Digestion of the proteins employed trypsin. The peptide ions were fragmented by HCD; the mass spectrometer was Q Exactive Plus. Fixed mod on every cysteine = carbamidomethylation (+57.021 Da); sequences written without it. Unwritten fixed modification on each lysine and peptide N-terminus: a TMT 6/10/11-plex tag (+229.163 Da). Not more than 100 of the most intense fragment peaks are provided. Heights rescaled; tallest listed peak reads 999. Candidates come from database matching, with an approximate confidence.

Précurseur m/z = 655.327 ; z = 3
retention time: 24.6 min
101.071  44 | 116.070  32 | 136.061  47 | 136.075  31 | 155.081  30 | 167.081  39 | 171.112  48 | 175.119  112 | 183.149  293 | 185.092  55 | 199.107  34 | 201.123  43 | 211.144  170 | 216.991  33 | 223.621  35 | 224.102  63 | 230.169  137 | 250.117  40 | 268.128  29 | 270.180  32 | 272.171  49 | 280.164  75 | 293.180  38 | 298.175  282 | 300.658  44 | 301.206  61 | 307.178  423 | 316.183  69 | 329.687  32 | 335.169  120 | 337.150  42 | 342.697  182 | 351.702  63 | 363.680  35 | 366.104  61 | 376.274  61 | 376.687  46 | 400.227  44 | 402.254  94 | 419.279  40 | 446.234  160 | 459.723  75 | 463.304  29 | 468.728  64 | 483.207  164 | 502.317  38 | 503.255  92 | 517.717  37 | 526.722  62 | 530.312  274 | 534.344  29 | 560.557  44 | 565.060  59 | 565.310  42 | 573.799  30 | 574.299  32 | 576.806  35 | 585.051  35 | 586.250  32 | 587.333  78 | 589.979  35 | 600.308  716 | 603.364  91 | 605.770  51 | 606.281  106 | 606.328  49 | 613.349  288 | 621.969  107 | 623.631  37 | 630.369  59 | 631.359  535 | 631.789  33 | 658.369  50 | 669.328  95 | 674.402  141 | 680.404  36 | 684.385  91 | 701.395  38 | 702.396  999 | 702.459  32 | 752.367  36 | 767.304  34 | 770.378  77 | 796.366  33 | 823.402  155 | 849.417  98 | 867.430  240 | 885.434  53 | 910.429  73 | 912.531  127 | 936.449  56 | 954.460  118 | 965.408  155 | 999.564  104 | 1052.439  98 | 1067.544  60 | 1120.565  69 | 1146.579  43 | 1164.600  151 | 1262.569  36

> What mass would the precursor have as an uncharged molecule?
1962.959 Da. Working: subtract the proton mass 1.00728 from the m/z, then multiply by 3.

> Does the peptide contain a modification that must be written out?
Yes, record phosphorylation on S11.

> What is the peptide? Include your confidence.
ATQTAPLSPTS[Phospho]PGPSSR, almost certain, 99%

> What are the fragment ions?
y1 175.119, y4 446.234, y4 2+ 223.621, y5 503.255, y6 600.308, y6 2+ 300.658, y7 767.304, y9 965.408, y9 2+ 483.207, y10 1052.439, y10 2+ 526.722, y12 1262.569, y12 2+ 631.789, b1 301.206, b2 402.254, b3 530.312, b4 631.359, b5 702.396, b7 912.531, b8 999.564, y7-H3PO4 669.328, y7-H3PO4 2+ 335.169, y8-H3PO4 770.378, y9-H3PO4 867.430, y10-H3PO4 954.460, y10-H2O 2+ 517.717, y11-H3PO4 1067.544, y12-H3PO4 1164.600, b4-H2O 613.349, b5-H2O 684.385, a3 502.317, a4 603.364, a5 674.402, int. PG 155.081, int. SP-H2O 167.081, int. PT-CO 171.112, int. PL-CO 183.149, int. SP 185.092, int. PT 199.107, int. LS 201.123, int. PL 211.144, int. PLS-H2O 280.164, int. PLS 298.175, int. PTS[Phospho] 366.104, immonium Q 101.071, intact tag 230.169

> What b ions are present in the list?
b1, b2, b3, b4, b5, b7 and b8.

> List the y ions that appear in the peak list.
y1, y4, y5, y6, y7, y9, y10 and y12.

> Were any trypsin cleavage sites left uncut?
It has none.